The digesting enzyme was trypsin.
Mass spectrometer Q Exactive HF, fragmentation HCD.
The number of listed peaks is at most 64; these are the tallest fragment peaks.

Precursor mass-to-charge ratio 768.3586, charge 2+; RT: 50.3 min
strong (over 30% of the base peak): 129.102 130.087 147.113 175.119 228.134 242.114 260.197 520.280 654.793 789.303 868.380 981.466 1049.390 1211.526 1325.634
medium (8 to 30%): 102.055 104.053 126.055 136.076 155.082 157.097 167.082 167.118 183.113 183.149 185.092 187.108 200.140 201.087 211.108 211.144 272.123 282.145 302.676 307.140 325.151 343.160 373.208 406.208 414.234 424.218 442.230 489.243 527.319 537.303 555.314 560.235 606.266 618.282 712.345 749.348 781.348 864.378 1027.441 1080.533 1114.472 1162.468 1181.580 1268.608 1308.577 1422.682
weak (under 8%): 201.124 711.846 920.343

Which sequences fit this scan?
LNPPSYDNDMELK (prob. 0.99)

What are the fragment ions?
y11 2+ 654.79, y2 260.20, y1 147.11, b2 228.13, y1-H2O 129.10, y10 1211.53, y1-NH3 130.09, y4 520.28, b2-NH3 211.11, y9 1114.47, y11 1308.58, imm. Y 136.08, y10 2+ 606.27, int. PPS 282.15, y8 1027.44, int. PPSYD 560.24, int. PS 185.09, imm. E 102.06, a2 200.14, y7 864.38, y6 749.35, y5-NH3 618.28, imm. M 104.05, int. PS-CO 157.10, int. PS-H2O 167.08

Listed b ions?
b2.

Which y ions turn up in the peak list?
y1, y2, y4, y6, y7, y8, y9, y10 and y11.

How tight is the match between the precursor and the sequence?
The error is +3.4 ppm relative to the theoretical m/z of 768.3560.